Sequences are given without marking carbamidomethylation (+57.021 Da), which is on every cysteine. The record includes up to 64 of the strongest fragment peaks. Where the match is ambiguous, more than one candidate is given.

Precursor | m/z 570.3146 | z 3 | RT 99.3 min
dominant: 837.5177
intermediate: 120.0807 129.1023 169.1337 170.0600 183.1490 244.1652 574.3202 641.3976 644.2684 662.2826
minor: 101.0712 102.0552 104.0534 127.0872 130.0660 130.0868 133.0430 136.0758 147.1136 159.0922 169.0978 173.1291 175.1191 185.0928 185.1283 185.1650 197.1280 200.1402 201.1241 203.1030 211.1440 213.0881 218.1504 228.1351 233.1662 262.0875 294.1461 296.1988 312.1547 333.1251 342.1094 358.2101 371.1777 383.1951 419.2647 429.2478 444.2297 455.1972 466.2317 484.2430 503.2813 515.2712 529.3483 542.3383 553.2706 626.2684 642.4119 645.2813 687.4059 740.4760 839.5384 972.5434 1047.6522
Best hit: ETVATCPIPVVIAGGPK
Chance of being right: 99%
PTMs: only the fixed ones; Molecular formula: C76H129N19O23S; Backbone bonds with an ion: 9 of 16; Order not fixed by the main ion series: E1-C6, P7-I8
Marked peaks: {"102.0552": "a1", "129.1023": "y1-H2O", "130.0868": "y1-NH3", "133.0430": "C(cam) immonium", "147.1136": "y1", "169.1337": "PV-CO internal", "173.1291": "TV-CO internal", "183.1490": "PI-CO internal", "185.1283": "IA internal", "197.1280": "PV internal", "201.1241": "TV internal", "203.1030": "a2", "211.1440": "PI internal", "213.0881": "b2-H2O", "244.1652": "y2", "262.0875": "TC internal", "296.1988": "PVV internal", "312.1547": "b3-H2O", "333.1251": "ATC internal", "358.2101": "y4", "371.1777": "CPI internal", "383.1951": "b4-H2O", "419.2647": "y9^2", "429.2478": "y5", "484.2430": "b5-H2O", "542.3383": "y6", "641.3976": "y7", "644.2684": "b6-H2O", "662.2826": "b6", "740.4760": "y8", "837.5177": "y9", "1047.6522": "y11"}

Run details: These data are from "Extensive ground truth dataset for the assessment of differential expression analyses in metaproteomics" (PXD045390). Proteins were proteolysed with trypsin. Spectra were acquired by HCD fragmentation; the instrument was Orbitrap Exploris 480.